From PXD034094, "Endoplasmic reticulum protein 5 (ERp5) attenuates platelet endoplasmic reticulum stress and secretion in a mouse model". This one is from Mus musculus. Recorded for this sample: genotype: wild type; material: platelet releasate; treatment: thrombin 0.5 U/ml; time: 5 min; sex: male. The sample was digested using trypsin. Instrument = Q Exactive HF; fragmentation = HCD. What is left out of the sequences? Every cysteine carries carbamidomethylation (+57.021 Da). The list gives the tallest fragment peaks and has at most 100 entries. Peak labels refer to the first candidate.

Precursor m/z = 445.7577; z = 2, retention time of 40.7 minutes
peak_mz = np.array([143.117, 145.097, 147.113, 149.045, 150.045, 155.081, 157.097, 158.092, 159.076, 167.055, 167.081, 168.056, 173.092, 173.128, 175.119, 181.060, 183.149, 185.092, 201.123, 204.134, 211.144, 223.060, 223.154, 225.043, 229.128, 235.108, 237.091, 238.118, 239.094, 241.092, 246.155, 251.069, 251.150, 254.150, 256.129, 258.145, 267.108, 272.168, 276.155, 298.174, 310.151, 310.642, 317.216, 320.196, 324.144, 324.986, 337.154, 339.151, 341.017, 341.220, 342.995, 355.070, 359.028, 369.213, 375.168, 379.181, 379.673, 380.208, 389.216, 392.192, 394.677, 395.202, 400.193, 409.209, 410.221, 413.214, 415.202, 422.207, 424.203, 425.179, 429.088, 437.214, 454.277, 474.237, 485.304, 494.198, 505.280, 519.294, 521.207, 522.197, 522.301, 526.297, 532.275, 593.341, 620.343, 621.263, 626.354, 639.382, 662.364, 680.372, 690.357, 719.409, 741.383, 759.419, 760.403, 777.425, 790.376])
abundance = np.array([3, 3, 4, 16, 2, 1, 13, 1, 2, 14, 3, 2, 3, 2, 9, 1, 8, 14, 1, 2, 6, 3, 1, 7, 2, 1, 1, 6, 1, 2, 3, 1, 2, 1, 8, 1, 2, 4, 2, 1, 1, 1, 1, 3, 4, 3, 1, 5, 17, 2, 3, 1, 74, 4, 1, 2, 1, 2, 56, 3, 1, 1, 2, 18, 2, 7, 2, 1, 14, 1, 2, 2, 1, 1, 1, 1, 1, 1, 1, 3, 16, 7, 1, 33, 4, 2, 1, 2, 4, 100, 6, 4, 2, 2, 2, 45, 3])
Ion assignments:
- y1, 175.119
- y2, 246.155
- y4, 522.301
- y5, 593.341
- y6, 680.372
- y7, 777.425
- y7++, 389.216
- b2, 211.144
- b3, 298.174
- b4, 369.213
- y1-NH3, 158.092
- y2-NH3, 229.128
- y3-NH3, 392.192
- y4-NH3, 505.280
- y6-H2O, 662.364
- y7-H2O, 759.419
- y7-NH3, 760.403
- y7-H2O++, 380.208
- a2, 183.149
- a4, 341.220
- int. PS-CO, 157.097
- int. SA, 159.076
- int. PS-H2O, 167.081
- int. PS, 185.092
- int. YA, 235.108
- int. PSA-H2O, 238.118
- int. PSA, 256.129
- int. PSALY, 532.275
Sequence: IPSALYAR (confident)
Chemical formula: C41H67N11O11 | Mass error: -1.5 ppm | Explained intensity: 54% | Protein: Polyunsaturated fatty acid lipoxygenase ALOX12 (Alox12, P39655) | Species: Mus musculus | Observed mass: 889.501 Da | Order not shown by the fragments: L5-Y6